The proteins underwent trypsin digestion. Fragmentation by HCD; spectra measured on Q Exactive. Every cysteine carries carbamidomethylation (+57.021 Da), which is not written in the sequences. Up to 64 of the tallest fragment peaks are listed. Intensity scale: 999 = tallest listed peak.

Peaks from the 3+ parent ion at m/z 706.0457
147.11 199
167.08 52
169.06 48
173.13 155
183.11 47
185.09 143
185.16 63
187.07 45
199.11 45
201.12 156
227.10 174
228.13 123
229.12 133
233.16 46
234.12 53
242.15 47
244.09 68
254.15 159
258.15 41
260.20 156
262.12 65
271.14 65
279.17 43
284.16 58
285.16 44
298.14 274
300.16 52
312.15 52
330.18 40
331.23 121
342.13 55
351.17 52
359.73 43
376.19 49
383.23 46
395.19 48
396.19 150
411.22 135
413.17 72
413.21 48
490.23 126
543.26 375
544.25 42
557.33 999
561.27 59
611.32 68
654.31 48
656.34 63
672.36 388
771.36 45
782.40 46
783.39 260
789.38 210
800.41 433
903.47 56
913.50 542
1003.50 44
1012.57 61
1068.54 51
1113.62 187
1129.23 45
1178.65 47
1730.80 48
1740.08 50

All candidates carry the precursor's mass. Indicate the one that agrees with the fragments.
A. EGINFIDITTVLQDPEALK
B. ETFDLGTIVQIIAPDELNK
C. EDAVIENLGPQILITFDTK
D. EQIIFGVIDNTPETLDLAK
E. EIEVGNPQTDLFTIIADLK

A, sequence EGINFIDITTVLQDPEALK. Per candidate, the matched b and y ions number 15 for A, 2 for B, 2 for C, 2 for D and 2 for E.

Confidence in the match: 0.99
Fragment matches: 147.11 -> y1, 169.06 -> b2-H2O, 173.13 -> internal TV-CO, 183.11 -> internal TV-H2O, 187.07 -> b2, 199.11 -> internal PE-CO, 201.12 -> internal TV, 227.10 -> internal PE, 228.13 -> internal IN, 229.12 -> internal ID, 234.12 -> internal NF-CO, 242.15 -> internal LQ, 244.09 -> internal QD, 260.20 -> y2, 262.12 -> internal NF, 279.17 -> y5^2, 285.16 -> internal GIN, 298.14 -> internal PEA, 300.16 -> b3, 331.23 -> y3, 342.13 -> internal DPE, 376.19 -> internal FID, 396.19 -> b4-H2O, 411.22 -> internal PEAL, 413.17 -> internal DPEA, 490.23 -> internal NFID, 543.26 -> b5-H2O, 557.33 -> y5, 561.27 -> b5, 656.34 -> b6-H2O, 672.36 -> y6, 771.36 -> b7-H2O, 782.40 -> y7-H2O, 783.39 -> y7-NH3, 789.38 -> b7, 800.41 -> y7, 913.50 -> y8, 1003.50 -> b9, 1012.57 -> y9, 1113.62 -> y10